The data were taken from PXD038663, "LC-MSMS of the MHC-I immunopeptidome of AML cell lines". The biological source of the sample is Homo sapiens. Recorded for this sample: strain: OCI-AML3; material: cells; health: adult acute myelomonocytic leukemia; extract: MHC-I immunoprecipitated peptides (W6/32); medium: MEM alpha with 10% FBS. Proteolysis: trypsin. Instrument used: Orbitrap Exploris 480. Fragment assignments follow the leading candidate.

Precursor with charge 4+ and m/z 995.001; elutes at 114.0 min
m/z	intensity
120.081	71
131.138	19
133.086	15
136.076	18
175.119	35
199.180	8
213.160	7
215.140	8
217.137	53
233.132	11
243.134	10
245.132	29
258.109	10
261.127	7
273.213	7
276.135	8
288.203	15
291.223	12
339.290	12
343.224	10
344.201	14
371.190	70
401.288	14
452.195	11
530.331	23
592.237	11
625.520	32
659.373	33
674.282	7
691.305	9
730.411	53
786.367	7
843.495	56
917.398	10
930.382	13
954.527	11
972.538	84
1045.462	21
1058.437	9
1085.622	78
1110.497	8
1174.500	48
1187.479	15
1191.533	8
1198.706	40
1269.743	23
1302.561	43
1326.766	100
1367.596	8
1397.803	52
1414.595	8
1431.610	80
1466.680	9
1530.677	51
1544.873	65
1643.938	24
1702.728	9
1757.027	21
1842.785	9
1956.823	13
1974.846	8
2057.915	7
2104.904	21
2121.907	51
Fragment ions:
- 175.119: y1
- 288.203: y2
- 401.288: y3
- 530.331: y4
- 659.373: y5
- 730.411: y6
- 843.495: y7
- 972.538: y8
- 1085.622: y9
- 1198.706: y10
- 1269.743: y11
- 1326.766: y12
- 1397.803: y13
- 1544.873: y14
- 1643.938: y15
- 1757.027: y16
- 245.132: b2
- 344.201: b3
- 786.367: b7
- 917.398: b8
- 1045.462: b9
- 1174.500: b10
- 1302.561: b11
- 1431.610: b12
- 1530.677: b13
- 1702.728: b15
- 1974.846: b18
- 2121.907: b19
- 954.527: y8-H2O
- 1414.595: b12-NH3
- 1466.680: b13-CH4SO
- 1842.785: b17-H2O
- 1956.823: b18-H2O
- 2057.915: b19-CH4SO
- 217.137: a2
- 213.160: int IV
- 215.140: int LE-CO
- 243.134: int LE
- 258.109: int QE
- 276.135: int FAG
- 120.081: imm(F)
Call: MIVM(ox)ASHMQEQEVGDGTNFVLVFAGALLELAEELLR
Probability: 0.75
Not ruled out: MIVMASHM(ox)QEQEVGDGTNFVLVFAGALLELAEELLR, probability 0.15
Too few site-determining ions to place the modification firmly.
Species: Homo sapiens | Precursor neutral mass: 3975.975 Da